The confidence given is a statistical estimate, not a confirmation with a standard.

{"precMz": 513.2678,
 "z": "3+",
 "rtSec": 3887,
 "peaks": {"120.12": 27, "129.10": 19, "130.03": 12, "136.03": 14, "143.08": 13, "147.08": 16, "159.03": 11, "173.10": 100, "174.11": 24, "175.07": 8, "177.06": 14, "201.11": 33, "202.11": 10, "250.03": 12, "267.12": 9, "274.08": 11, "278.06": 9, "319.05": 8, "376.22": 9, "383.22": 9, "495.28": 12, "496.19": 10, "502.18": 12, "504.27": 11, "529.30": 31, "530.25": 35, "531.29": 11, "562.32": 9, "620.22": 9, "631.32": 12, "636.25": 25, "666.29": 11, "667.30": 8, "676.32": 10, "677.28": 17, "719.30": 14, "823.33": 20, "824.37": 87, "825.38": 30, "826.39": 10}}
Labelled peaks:
mz,ion
147.08,y1 +K
502.18,y4 +ELI
631.32,y5 +E
562.32,y9++
173.10,b1 +[Carbamidomethyl]-D
666.29,b5
129.10,y1-H2O
274.08,a2
Likeliest peptide: [Carbamidomethyl]-DELHNIQEELIK
Confidence: 0.70
Runners-up: D[Carbamidomethyl]ELHNIQEELIK 0.10; DE[Carbamidomethyl]LHNIQEELIK 0.05
The fragments leave the site open.
Protein: Uncharacterized protein (A0A913XY70)
Location: 94-105
Taxon: Exaiptasia diaphana

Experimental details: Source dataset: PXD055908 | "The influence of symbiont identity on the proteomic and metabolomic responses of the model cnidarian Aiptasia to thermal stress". Species sampled: Exaiptasia diaphana. Experimental condition: material: host tissue fraction (symbionts removed). The protein sample was treated with trypsin for digestion. Measured on Orbitrap Fusion Lumos (HCD). Low-resolution MS/MS; allow 0.5 m/z on fragment masses.